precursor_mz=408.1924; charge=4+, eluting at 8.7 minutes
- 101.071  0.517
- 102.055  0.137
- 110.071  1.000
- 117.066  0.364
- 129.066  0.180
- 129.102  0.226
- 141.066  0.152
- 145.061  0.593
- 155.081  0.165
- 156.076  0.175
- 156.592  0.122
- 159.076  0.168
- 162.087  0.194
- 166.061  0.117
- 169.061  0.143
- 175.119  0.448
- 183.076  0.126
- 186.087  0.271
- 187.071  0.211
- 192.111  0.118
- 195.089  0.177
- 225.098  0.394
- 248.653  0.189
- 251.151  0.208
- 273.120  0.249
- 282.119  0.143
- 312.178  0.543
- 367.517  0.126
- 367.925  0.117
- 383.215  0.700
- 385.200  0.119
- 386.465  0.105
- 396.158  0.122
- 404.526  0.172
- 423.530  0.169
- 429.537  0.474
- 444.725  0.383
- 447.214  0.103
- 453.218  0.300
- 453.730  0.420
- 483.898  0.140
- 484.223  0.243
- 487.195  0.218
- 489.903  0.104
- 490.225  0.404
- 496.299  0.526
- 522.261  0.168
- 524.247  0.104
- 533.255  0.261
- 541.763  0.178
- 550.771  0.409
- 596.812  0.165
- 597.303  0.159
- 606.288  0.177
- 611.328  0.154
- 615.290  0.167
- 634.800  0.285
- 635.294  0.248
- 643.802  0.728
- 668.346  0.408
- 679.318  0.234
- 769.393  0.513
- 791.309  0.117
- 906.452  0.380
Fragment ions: 101.07 is imm. Q, 102.06 is imm. E, 110.07 is imm. H, 117.07 is a2, 129.07 is int AG, 141.07 is int TG-H2O, 145.06 is b2, 156.59 is y2++, 159.08 is int TG, 169.06 is int GE-H2O, 175.12 is y1, 186.09 is int GQ, 187.07 is int GE, 192.11 is y3++, 195.09 is int GH, 248.65 is y4++, 273.12 is b3, 312.18 is y2, 367.52 is y10+++, 383.22 is y3, 385.20 is y7++, 429.54 is y12+++, 444.73 is y8-H2O++, 453.22 is y13+++, 453.73 is y8++, 496.30 is y4, 522.26 is y9++, 541.76 is y10-H2O++, 550.77 is y10++, 606.29 is y11-H2O++, 611.33 is y5, 615.29 is y11++, 634.80 is y12-H2O++, 635.29 is y12-NH3++, 643.80 is y12++, 668.35 is y6, 679.32 is y13++, 769.39 is y7, 906.45 is y8
Candidate: SGQAGEGHHTGDLAHR
Est. probability: 99%
Modified residues: none
Mass error: +0.1 ppm
Matched intensity: 74%
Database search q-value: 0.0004
Termini: one end was not made by the enzyme

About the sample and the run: Conditions of this sample: run type: standard; material: synthetic tryptic peptide pool. Mass spectrometer: Orbitrap Fusion ETD. Fragmentation method: HCD. Sample: chemically synthesised peptides.